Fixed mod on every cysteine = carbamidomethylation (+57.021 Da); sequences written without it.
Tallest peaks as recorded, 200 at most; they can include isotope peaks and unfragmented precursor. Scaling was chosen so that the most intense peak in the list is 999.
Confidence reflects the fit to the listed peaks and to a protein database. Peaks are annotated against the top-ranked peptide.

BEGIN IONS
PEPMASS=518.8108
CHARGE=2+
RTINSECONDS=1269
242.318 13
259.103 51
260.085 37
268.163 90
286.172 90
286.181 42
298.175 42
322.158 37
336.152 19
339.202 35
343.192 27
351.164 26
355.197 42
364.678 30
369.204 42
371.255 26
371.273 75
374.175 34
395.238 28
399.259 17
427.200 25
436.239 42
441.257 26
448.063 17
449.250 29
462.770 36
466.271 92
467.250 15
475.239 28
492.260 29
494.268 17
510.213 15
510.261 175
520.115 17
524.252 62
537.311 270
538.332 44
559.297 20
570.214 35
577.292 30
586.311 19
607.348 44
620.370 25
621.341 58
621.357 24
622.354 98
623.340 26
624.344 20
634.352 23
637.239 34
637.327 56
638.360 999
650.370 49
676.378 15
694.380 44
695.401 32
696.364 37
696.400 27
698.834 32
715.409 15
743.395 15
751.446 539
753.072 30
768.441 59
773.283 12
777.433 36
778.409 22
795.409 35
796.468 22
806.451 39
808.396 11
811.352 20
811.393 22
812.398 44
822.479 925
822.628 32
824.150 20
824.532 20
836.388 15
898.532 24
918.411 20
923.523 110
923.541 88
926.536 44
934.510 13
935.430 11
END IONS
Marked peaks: 268.163 (b3-H2O), 286.172 (b3), 286.181 (y2-NH3), 336.152 (int. TAY), 399.259 (b4), 449.250 (y3-NH3), 466.271 (y3), 537.311 (y4), 621.341 (y5-NH3), 638.360 (y5), 751.446 (y6), 822.479 (y7), 923.523 (y8)
Best candidate: LTAITAYRK
ID confidence: high
Modified residues: none | Elemental formula: C47H81N13O13 | Cleavages seen: 6 of 8 | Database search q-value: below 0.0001 | Protein's organism: Caulobacter vibrioides | Stretches of unproven order: Y7-K9

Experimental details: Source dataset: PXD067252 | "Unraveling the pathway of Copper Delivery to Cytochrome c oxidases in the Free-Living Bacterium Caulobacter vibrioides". The sample was sourced from Caulobacter vibrioides NA1000. Sample conditions: strain: NA1000; material: whole cells. Digestion protease: trypsin. MS/MS acquired on timsTOF Pro.